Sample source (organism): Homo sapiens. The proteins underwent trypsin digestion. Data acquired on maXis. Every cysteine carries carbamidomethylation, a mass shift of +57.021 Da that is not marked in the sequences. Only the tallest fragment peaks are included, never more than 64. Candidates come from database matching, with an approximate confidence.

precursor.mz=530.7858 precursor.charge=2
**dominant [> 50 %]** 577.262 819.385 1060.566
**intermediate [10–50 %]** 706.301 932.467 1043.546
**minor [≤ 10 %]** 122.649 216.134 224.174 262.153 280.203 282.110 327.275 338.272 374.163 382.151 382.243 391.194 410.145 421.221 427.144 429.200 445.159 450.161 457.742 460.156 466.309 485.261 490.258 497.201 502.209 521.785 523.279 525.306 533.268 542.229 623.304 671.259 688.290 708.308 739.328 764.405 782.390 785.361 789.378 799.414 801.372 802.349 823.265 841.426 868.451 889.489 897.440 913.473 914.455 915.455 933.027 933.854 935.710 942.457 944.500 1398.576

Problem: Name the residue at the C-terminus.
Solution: Arginine [R].

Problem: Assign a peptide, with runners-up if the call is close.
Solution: KLLEGEESR (prob. 99%)

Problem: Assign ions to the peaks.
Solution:
224.174: b2-H2O+
262.153: y2+
327.275: a3+
374.163: y3-NH3+
391.194: y3+
429.200: int. LEGE
445.159: int. EGEE
466.309: b4-H2O+
521.785: precursor-H2O++
577.262: y5+
688.290: y6-H2O+
706.301: y6+
782.390: b7-NH3+
799.414: b7+
801.372: y7-H2O+
802.349: y7-NH3+
819.385: y7+
868.451: b8-H2O+
914.455: y8-H2O+
915.455: y8-NH3+
932.467: y8+
1060.566: precursor+

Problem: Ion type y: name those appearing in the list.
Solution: y2, y3, y5, y6, y7 and y8.

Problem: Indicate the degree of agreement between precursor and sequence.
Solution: Expected m/z 530.7853; deviation +1.0 ppm.

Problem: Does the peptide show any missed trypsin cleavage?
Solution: The chain stayed uncut after K1, which makes 1.

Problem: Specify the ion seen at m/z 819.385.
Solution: Ion y7+ is the peak at m/z 819.385: the last 7 residues (LEGEESR), charge 1+.